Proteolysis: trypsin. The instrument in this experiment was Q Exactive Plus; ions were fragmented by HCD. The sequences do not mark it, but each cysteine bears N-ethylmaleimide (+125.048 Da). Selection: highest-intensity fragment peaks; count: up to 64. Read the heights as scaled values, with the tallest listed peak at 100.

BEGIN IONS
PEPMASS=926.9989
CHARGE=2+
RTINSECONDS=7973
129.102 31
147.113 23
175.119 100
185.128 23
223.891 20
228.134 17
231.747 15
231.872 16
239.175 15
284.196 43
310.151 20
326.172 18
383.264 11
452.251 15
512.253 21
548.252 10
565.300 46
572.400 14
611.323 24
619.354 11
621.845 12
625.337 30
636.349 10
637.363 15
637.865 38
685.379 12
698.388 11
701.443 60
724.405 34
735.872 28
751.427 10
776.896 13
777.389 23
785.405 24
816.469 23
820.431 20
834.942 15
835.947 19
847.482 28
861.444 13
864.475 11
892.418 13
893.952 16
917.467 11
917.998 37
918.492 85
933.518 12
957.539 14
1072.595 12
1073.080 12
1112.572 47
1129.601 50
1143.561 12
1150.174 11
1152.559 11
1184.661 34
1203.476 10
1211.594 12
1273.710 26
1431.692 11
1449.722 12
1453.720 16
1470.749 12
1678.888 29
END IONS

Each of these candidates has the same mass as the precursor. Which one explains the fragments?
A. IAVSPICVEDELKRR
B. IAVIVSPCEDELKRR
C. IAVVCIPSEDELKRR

IAVVCIPSEDELKRR, labeled C.

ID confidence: confident, 99%
Fragment matches: [(175.119, "y1"), (918.492, "precursor-NH3++"), (701.443, "y5"), (1129.601, "y9"), (1112.572, "y9-NH3"), (565.300, "y9++"), (284.196, "b3"), (917.998, "precursor-H2O++"), (724.405, "b6"), (1678.888, "b14"), (735.872, "y11++"), (611.323, "b5"), (785.405, "y12++"), (185.128, "b2"), (816.469, "y6"), (1453.720, "y11-NH3"), (834.942, "y13++"), (572.400, "y4"), (776.896, "y12-NH3++"), (1470.749, "y11"), (621.845, "y10++"), (1152.559, "b10"), (383.264, "b4")]